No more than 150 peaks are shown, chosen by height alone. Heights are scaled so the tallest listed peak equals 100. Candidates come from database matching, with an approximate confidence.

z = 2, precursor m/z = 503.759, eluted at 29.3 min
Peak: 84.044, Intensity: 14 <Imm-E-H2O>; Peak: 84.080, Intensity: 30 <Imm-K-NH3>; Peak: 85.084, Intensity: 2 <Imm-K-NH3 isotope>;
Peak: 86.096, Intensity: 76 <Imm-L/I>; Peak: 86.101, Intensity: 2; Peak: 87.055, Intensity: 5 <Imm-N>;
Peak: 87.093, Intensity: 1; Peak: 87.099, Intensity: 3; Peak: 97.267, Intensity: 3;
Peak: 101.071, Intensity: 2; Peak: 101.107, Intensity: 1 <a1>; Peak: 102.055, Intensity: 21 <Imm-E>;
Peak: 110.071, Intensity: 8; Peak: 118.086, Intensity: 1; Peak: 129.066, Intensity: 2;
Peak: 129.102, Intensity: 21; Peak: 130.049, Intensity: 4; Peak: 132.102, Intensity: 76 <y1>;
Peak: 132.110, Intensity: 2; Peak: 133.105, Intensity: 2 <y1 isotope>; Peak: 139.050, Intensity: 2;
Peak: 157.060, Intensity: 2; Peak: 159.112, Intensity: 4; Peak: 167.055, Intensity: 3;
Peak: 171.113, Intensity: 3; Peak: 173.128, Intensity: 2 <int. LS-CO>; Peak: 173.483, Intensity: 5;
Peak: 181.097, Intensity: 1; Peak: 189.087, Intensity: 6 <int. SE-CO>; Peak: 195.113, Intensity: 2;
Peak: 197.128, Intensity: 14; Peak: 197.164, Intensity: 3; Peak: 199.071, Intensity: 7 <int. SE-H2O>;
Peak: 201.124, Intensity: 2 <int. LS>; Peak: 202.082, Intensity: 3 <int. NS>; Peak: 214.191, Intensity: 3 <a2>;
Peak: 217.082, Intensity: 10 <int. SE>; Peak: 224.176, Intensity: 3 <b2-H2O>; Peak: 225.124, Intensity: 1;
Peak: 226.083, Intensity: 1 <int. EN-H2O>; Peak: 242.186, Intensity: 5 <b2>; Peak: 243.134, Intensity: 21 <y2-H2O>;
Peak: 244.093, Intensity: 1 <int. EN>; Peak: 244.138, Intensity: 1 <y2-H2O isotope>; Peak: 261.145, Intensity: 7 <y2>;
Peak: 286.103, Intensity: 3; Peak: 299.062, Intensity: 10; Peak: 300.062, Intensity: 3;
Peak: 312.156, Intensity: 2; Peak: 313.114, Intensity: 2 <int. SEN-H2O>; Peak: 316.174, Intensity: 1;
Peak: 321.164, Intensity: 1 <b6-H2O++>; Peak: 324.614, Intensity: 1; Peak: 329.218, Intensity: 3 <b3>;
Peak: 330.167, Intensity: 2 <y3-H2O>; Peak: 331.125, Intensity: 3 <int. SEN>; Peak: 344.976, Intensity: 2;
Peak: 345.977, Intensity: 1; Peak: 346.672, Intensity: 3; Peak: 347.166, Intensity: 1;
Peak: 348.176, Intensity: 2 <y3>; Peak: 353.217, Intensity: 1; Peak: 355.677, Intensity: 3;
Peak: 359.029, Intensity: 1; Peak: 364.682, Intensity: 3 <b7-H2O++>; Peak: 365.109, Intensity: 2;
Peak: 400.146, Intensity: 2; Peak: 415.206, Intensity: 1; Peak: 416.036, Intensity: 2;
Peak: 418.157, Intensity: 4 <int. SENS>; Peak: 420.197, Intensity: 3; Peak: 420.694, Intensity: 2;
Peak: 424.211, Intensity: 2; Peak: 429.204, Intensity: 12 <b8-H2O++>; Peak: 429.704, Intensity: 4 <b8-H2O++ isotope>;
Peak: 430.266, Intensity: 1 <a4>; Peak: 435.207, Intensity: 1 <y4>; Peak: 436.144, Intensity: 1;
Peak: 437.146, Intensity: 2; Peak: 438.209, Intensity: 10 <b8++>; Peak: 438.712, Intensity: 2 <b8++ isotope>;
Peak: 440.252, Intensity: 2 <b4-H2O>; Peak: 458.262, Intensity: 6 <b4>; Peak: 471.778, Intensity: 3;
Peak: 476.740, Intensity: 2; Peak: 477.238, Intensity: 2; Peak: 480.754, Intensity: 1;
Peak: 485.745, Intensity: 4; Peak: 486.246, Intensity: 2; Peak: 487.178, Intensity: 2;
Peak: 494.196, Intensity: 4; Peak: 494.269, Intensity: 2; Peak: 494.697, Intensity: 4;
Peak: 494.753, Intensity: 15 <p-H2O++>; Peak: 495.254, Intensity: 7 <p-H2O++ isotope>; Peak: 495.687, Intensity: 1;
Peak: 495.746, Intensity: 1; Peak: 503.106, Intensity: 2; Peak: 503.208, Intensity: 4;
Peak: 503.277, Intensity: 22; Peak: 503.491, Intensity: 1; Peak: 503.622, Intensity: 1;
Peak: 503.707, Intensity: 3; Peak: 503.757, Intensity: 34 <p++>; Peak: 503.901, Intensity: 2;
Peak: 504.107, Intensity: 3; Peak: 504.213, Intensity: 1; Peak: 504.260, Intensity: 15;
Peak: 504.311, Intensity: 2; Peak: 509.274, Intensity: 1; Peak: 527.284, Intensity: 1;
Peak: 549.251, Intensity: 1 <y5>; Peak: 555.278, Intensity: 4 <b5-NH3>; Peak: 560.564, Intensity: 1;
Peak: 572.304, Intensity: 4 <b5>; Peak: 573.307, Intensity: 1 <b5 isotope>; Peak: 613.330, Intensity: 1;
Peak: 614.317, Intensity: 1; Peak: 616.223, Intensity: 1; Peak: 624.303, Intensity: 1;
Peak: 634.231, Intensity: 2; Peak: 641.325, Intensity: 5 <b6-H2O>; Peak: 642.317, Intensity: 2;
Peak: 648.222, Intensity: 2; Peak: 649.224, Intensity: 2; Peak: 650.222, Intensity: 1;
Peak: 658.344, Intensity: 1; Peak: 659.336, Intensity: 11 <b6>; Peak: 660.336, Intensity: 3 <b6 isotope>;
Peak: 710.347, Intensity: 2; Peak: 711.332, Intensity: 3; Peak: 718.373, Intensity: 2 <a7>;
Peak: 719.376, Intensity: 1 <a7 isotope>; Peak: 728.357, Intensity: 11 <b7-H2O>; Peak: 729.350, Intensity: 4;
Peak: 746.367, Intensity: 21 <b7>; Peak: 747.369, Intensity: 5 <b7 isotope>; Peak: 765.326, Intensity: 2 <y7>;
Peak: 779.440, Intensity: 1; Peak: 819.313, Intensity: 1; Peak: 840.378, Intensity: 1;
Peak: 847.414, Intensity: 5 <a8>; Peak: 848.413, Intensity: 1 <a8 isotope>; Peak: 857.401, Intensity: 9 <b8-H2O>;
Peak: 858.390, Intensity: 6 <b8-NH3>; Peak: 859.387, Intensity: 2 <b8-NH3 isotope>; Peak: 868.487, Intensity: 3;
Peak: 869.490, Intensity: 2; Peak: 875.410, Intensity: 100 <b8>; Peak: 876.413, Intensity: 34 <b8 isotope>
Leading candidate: KLSENSSEI, almost certain, 99%
Modifications: none | Chemical formula: C41H71N11O18 | Calculated monoisotopic mass: 1005.4979 Da | Share of listed intensity explained: 71% | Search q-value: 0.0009 | Protein match: Vacuolar protein sorting-associated protein 8 homolog (VPS8, Q8N3P4) | Neutral mass: 1005.503 Da | Stretches of unproven order: K1-L2

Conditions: Sample from Homo sapiens. Undigested sample; no protease applied. Fragment spectra were generated by HCD and measured on Orbitrap Fusion.